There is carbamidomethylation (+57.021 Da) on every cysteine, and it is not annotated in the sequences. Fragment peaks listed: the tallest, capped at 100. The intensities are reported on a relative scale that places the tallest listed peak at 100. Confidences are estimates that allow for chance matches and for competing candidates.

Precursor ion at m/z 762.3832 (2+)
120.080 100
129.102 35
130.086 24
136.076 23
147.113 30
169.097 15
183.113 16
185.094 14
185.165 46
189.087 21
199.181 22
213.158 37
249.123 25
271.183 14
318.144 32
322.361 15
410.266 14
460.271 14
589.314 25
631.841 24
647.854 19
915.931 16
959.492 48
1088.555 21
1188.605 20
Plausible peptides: {"TSFTQEQIEALEK": 0.99}
Monoisotopic mass: 1522.7515 Da; Share of listed intensity explained: 56%; Bonds covered: 6 of 12; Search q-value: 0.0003; Observed mass: 1522.752 Da
Fragment ions: {"147.113": "y1", "460.271": "y4", "589.314": "y5", "959.492": "y8", "1188.605": "y10", "189.087": "b2", "129.102": "y1-H2O", "130.086": "y1-NH3", "318.144": "b3-H2O", "249.123": "int. FT", "120.080": "immonium F"}

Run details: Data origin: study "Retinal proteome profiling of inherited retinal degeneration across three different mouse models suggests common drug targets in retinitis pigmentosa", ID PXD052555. This sample is of Mus musculus origin. Retinal proteomes of inherited retinal degeneration mouse models were compared with age- and sex-matched wild-type mice to find shared disease pathways and possible drug targets in retinitis pigmentosa. This set holds the rd10 cohort reared in darkness to postnatal day 28, then moved to cyclic light and sampled at postnatal day 38, with 6 rd10 and 6 wild-type retinas analysed by data-dependent acquisition. Recorded for this sample: material: retina; genotype: wild type; health: healthy; time: postnatal day 38; setting: dark rearing to postnatal day 28, then cyclic light rearing for 9 days; sex: male. Proteins were digested with trypsin. Data were collected with HCD fragmentation on Q Exactive.